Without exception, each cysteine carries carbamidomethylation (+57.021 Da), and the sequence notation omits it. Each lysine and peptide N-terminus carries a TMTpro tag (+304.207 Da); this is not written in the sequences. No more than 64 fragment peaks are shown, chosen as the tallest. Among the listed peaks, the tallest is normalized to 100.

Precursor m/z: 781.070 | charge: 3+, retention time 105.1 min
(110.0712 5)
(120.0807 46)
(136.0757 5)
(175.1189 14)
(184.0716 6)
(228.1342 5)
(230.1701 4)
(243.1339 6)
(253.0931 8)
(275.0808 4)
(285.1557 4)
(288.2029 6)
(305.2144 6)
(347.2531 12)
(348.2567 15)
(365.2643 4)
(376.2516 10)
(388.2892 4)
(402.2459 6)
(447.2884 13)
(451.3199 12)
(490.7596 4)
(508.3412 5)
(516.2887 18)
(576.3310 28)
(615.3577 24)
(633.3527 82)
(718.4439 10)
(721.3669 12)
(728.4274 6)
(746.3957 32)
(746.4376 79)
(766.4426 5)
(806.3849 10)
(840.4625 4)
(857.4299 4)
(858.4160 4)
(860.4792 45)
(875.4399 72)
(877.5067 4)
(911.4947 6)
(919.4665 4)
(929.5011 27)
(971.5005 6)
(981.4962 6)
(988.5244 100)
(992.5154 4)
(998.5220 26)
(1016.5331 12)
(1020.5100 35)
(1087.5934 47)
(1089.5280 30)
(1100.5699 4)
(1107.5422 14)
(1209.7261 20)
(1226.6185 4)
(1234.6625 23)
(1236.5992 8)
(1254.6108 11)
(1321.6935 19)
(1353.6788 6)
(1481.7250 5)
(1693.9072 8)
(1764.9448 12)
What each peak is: 120.0807 is immonium F; 175.1189 is y1; 228.1342 is LN internal; 243.1339 is LE internal; 275.0808 is NC internal; 285.1557 is GLN internal; 288.2029 is y2; 305.2144 is intact tag; 348.2567 is a1; 376.2516 is b1; 402.2459 is y3; 447.2884 is b2; 516.2887 is y4; 576.3310 is b3; 615.3577 is y5; 633.3527 is b4; 718.4439 is a5; 728.4274 is b5-H2O; 746.3957 is y6; 746.4376 is b5; 857.4299 is y7-H2O; 858.4160 is y7-NH3; 860.4792 is b6; 875.4399 is y7; 971.5005 is y8-NH3; 988.5244 is y8; 992.5154 is a7; 1020.5100 is b7; 1087.5934 is y9; 1089.5280 is b8-H2O; 1107.5422 is b8; 1226.6185 is a9; 1234.6625 is y10; 1236.5992 is b9-H2O; 1254.6108 is b9; 1321.6935 is y11; 1353.6788 is b10; 1481.7250 is y12
Possible sequences:
1. AAEGLNCSFVLEMVNNIR 0.99
Modified residues: only the fixed ones | Intensity explained: 79% | Cleavages seen: 17 of 17 | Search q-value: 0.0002 | Observed mass: 2340.188 Da | Stretches of unproven order: none

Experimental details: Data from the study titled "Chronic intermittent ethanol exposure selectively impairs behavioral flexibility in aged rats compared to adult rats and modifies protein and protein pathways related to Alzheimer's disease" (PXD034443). Source organism: Rattus norvegicus. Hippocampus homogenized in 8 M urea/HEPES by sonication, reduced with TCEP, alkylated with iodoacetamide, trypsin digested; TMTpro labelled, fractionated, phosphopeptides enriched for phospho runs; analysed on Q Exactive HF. Digestion enzyme: trypsin. Tandem mass spectra were obtained on Q Exactive HF.